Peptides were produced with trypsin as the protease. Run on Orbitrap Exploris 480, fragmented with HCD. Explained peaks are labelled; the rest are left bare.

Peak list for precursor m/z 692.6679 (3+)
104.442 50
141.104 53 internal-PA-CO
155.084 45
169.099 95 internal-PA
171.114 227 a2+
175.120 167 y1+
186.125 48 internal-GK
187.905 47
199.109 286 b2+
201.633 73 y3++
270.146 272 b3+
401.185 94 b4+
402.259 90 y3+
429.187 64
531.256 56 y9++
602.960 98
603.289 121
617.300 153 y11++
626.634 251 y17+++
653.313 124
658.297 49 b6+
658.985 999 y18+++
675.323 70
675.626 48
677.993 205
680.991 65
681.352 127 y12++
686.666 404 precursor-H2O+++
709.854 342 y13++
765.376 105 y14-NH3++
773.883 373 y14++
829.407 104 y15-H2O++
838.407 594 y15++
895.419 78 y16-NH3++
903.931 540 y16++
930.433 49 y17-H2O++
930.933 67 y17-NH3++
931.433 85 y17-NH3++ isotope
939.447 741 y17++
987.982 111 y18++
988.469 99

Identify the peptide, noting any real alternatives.
TPAMEQGKTAEQTGEDARR
Probability correct: 99%